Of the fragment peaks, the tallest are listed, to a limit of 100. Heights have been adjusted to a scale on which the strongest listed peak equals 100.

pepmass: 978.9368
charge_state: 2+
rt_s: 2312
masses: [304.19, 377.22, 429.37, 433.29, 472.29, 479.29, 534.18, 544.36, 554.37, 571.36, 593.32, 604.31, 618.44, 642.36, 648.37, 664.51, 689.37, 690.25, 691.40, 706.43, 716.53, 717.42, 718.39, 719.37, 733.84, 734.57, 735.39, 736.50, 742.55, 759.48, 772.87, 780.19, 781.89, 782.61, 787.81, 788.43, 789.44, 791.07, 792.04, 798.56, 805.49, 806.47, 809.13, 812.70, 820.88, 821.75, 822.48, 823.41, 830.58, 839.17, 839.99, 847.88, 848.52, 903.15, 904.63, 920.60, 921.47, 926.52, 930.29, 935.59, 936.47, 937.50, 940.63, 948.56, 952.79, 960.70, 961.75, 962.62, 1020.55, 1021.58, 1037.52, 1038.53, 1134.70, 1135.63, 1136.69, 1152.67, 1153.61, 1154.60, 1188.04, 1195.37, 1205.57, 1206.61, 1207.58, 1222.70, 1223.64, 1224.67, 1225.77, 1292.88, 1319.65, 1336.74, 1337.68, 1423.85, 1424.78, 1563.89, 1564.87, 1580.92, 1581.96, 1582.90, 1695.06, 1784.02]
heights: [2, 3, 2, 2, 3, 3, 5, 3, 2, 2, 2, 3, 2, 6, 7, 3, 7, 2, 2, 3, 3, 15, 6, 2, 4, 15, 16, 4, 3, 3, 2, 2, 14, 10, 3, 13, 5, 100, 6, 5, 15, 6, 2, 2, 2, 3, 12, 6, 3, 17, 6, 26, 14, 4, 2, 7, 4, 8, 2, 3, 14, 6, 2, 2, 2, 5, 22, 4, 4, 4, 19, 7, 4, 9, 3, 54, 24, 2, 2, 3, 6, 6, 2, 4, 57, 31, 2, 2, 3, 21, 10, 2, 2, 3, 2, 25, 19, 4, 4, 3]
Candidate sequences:
1) VYNPFLADTNSSNTEER [0.90]
Formula: C83H125N23O32; Calculated mass: 1955.8861 Da; Error: -13.8 ppm; Protein's organism: Bacillus subtilis; Specificity: one end was not made by the enzyme; Order not fixed by the main ion series: V1-Y2, E16-R17
Fragment assignments: y2+ (304.19) | y3+ (433.29) | y5+ (648.37) | y6+ (735.39) | y7+ (822.48) | y8+ (936.47) | y9+ (1037.52) | y10+ (1152.67) | y11+ (1223.64) | y12+ (1336.74) | y13++ (742.55) | y14+ (1580.92) | y14++ (791.07) | y15++ (847.88) | b3+ (377.22) | b6+ (734.57) | b7+ (805.49) | b8+ (920.60) | b9+ (1021.58) | b10+ (1135.63) | b11+ (1222.70) | b13+ (1423.85) | y9-NH3+ (1020.55) | y12-NH3+ (1319.65) | y14-NH3+ (1563.89) | y14-H2O++ (781.89) | y15-H2O++ (839.17) | b5-NH3+ (604.31) | b6-H2O+ (716.53) | b7-NH3+ (788.43) | a6+ (706.43) | y6-H2O+ or b6-NH3+ (717.42) | y6+ iso1 (736.50) | b7-NH3+ iso1 (789.44) | b7+ iso1 (806.47) | y7+ iso1 (823.41) | b8+ iso1 (921.47) | y8+ iso1 (937.50) | y9+ iso1 (1038.53) | b10+ iso1 (1136.69) | y10+ iso1 (1153.61) | y11+ iso1 (1224.67) | y12+ iso1 (1337.68) | b13+ iso1 (1424.78) | y14-NH3+ iso1 (1564.87) | y14+ iso1 (1581.96)

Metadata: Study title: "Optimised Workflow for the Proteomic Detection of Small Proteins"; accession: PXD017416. The sample was sourced from Bacillus subtilis subsp. subtilis str. 168. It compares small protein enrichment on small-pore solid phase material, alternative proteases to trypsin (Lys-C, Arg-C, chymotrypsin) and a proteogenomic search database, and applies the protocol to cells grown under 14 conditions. Digestion protease: trypsin. Fragmentation mode: CID. Fragment tolerance: 0.5 m/z.